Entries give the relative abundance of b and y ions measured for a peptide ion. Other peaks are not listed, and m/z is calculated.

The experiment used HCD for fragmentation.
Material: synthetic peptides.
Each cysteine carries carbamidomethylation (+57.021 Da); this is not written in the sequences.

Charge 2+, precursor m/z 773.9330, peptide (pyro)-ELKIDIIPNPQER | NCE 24
m/z 1372.747 (1.0) (b12)
m/z 1194.648 (6.0) (y10)
m/z 1081.564 (19.0) (y9)
m/z 1018.593 (3.0) (b9)
m/z 966.537 (10.0) (y8)
m/z 853.453 (30.0) (y7)
m/z 807.497 (39.0) (b7)
m/z 740.369 (100.0) (y6)
m/z 694.413 (28.0) (b6)
m/z 661.875 (6.0) (y11 2+)
m/z 643.316 (3.0) (y5)
m/z 581.329 (19.0) (b5)
m/z 529.273 (8.0) (y4)
m/z 466.302 (26.0) (b4)
m/z 353.218 (7.0) (b3)
m/z 175.119 (3.0) (y1)

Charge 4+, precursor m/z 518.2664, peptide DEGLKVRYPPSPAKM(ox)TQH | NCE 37
m/z 961.510 (2.0) (b8)
m/z 828.438 (4.0) (y14 2+)
m/z 798.447 (2.0) (b7)
m/z 764.390 (7.0) (y13 2+)
m/z 731.350 (3.0) (y6)
m/z 705.872 (2.0) (b13 2+)
m/z 660.313 (4.0) (y5)
m/z 621.828 (8.0) (b11 2+)
m/z 609.330 (2.0) (y16 3+)
m/z 596.310 (8.0) (b16 3+)
m/z 590.322 (2.0) (y15 3+)
m/z 578.311 (4.0) (b10 2+)
m/z 532.218 (7.0) (y4)
m/z 529.785 (2.0) (b9 2+)
m/z 481.259 (6.0) (b8 2+)
m/z 414.705 (4.0) (y7 2+)
m/z 399.727 (4.0) (b7 2+)
m/z 385.183 (6.0) (y3)
m/z 302.098 (14.0) (b3)
m/z 284.135 (3.0) (y2)
m/z 245.077 (19.0) (b2)
m/z 156.077 (100.0) (y1)

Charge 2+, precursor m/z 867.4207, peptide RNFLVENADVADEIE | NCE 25
m/z 1586.781 (2.0) (b14)
m/z 1473.697 (82.0) (b13)
m/z 1344.654 (26.0) (b12)
m/z 1229.627 (46.0) (b11)
m/z 1203.538 (1.0) (y11)
m/z 1158.590 (78.0) (b10)
m/z 1104.469 (4.0) (y10)
m/z 1059.522 (64.0) (b9)
m/z 975.427 (2.0) (y9)
m/z 944.495 (28.0) (b8)
m/z 873.458 (17.0) (b7)
m/z 861.384 (2.0) (y8)
m/z 793.894 (8.0) (b14 2+)
m/z 790.346 (2.0) (y7)
m/z 759.415 (35.0) (b6)
m/z 737.352 (86.0) (b13 2+)
m/z 675.320 (5.0) (y6)
m/z 672.831 (71.0) (b12 2+)
m/z 630.372 (93.0) (b5)
m/z 615.317 (38.0) (b11 2+)
m/z 579.799 (77.0) (b10 2+)
m/z 576.251 (16.0) (y5)
m/z 531.304 (37.0) (b4)
m/z 530.265 (51.0) (b9 2+)
m/z 505.214 (10.0) (y4)
m/z 472.751 (9.0) (b8 2+)
m/z 437.233 (4.0) (b7 2+)
m/z 418.220 (9.0) (b3)
m/z 390.187 (7.0) (y3)
m/z 271.151 (7.0) (b2)
m/z 261.145 (100.0) (y2)
m/z 148.060 (24.0) (y1)

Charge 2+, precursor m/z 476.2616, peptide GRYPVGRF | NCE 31
m/z 738.393 (71.0) (y6)
m/z 575.330 (100.0) (y5)
m/z 573.314 (41.0) (b5)
m/z 393.722 (29.0) (b7 2+)
m/z 379.209 (15.0) (y3)
m/z 377.193 (15.0) (b3)
m/z 369.700 (17.0) (y6 2+)
m/z 288.169 (20.0) (y5 2+)
m/z 214.130 (41.0) (b2)
m/z 166.086 (19.0) (y1)

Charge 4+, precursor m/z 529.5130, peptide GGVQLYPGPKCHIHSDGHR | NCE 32
m/z 1246.586 (5.0) (y10)
m/z 1118.491 (19.0) (y9)
m/z 958.460 (25.0) (y8)
m/z 830.892 (12.0) (y14 2+)
m/z 821.401 (23.0) (y7)
m/z 749.360 (94.0) (y13 2+)
m/z 715.377 (7.0) (b7)
m/z 708.317 (70.0) (y6)
m/z 700.834 (43.0) (y12 2+)
m/z 672.323 (36.0) (y11 2+)
m/z 571.258 (57.0) (y5)
m/z 559.749 (13.0) (y9 2+)
m/z 499.909 (61.0) (y13 3+)
m/z 479.734 (4.0) (y8 2+)
m/z 467.558 (11.0) (y12 3+)
m/z 455.261 (3.0) (b5)
m/z 448.551 (9.0) (y11 3+)
m/z 369.199 (78.0) (y3)
m/z 354.662 (32.0) (y6 2+)
m/z 342.177 (6.0) (b4)
m/z 312.178 (6.0) (y2)
m/z 214.119 (21.0) (b3)
m/z 175.119 (100.0) (y1)
m/z 115.050 (6.0) (b2)

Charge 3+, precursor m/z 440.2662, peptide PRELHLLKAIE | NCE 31
m/z 859.515 (14.0) (b7)
m/z 746.431 (10.0) (b6)
m/z 686.445 (9.0) (y6)
m/z 633.347 (36.0) (b5)
m/z 586.369 (17.0) (b10 2+)
m/z 573.361 (19.0) (y5)
m/z 529.827 (100.0) (b9 2+)
m/z 496.288 (28.0) (b4)
m/z 494.309 (28.0) (b8 2+)
m/z 468.797 (5.0) (y8 2+)
m/z 460.277 (13.0) (y4)
m/z 430.261 (21.0) (b7 2+)
m/z 412.255 (8.0) (y7 2+)
m/z 383.204 (18.0) (b3)
m/z 373.719 (46.0) (b6 2+)
m/z 343.726 (1.0) (y6 2+)
m/z 332.182 (1.0) (y3)
m/z 317.177 (73.0) (b5 2+)
m/z 261.145 (10.0) (y2)
m/z 254.161 (7.0) (b2)
m/z 148.060 (66.0) (y1)

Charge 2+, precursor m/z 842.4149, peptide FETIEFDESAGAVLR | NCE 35
m/z 1407.711 (18.0) (y13)
m/z 1306.664 (26.0) (y12)
m/z 1193.580 (100.0) (y11)
m/z 1064.537 (94.0) (y10)
m/z 917.469 (59.0) (y9)
m/z 802.442 (62.0) (y8)
m/z 673.399 (38.0) (y7)
m/z 620.293 (2.0) (b5)
m/z 586.367 (15.0) (y6)
m/z 515.330 (22.0) (y5)
m/z 491.250 (2.0) (b4)
m/z 458.309 (1.0) (y4)
m/z 387.271 (10.0) (y3)
m/z 378.166 (46.0) (b3)
m/z 288.203 (12.0) (y2)
m/z 277.118 (84.0) (b2)
m/z 175.119 (31.0) (y1)

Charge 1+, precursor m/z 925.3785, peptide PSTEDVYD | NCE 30
m/z 792.341 (6.0) (b7)
m/z 629.278 (27.0) (b6)
m/z 530.209 (100.0) (b5)
m/z 415.182 (25.0) (b4)
m/z 396.177 (4.0) (y3)
m/z 297.108 (7.0) (y2)
m/z 286.140 (10.0) (b3)
m/z 185.092 (12.0) (b2)

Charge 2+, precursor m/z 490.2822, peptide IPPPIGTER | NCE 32
m/z 866.473 (5.0) (y8)
m/z 769.420 (100.0) (y7)
m/z 672.367 (33.0) (y6)
m/z 575.315 (4.0) (y5)
m/z 462.231 (5.0) (y4)
m/z 433.740 (58.0) (y8 2+)
m/z 385.214 (73.0) (y7 2+)
m/z 336.687 (18.0) (y6 2+)
m/z 308.197 (2.0) (b3)
m/z 211.144 (16.0) (b2)
m/z 175.119 (5.0) (y1)

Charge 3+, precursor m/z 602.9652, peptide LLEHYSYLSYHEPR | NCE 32
m/z 1314.611 (12.0) (y10)
m/z 1269.615 (2.0) (b10)
m/z 1151.548 (19.0) (y9)
m/z 1106.552 (5.0) (b9)
m/z 1064.516 (7.0) (y8)
m/z 1019.520 (7.0) (b8)
m/z 906.436 (18.0) (b7)
m/z 901.453 (17.0) (y7)
m/z 847.402 (6.0) (y13 2+)
m/z 790.860 (16.0) (y12 2+)
m/z 788.369 (61.0) (y6)
m/z 768.362 (4.0) (b12 2+)
m/z 743.372 (13.0) (b6)
m/z 726.339 (29.0) (y11 2+)
m/z 703.841 (3.0) (b11 2+)
m/z 701.337 (26.0) (y5)
m/z 657.809 (28.0) (y10 2+)
m/z 656.340 (9.0) (b5)
m/z 576.278 (15.0) (y9 2+)
m/z 553.779 (2.0) (b9 2+)
m/z 538.273 (63.0) (y4)
m/z 532.762 (7.0) (y8 2+)
m/z 493.277 (11.0) (b4)
m/z 453.721 (2.0) (b7 2+)
m/z 451.230 (8.0) (y7 2+)
m/z 401.214 (25.0) (y3)
m/z 394.688 (15.0) (y6 2+)
m/z 356.218 (2.0) (b3)
m/z 351.172 (13.0) (y5 2+)
m/z 272.172 (100.0) (y2)
m/z 269.640 (45.0) (y4 2+)
m/z 227.175 (25.0) (b2)
m/z 175.119 (10.0) (y1)

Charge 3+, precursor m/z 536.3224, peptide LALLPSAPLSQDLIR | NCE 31
m/z 941.541 (100.0) (y8)
m/z 844.489 (25.0) (y7)
m/z 731.405 (90.0) (y6)
m/z 666.419 (18.0) (b7)
m/z 644.373 (21.0) (y5)
m/z 598.835 (29.0) (y11 2+)
m/z 516.314 (27.0) (y4)
m/z 471.274 (64.0) (y8 2+)
m/z 411.297 (11.0) (b4)
m/z 401.287 (33.0) (y3)
m/z 298.213 (90.0) (b3)
m/z 288.203 (12.0) (y2)
m/z 185.128 (85.0) (b2)
m/z 175.119 (19.0) (y1)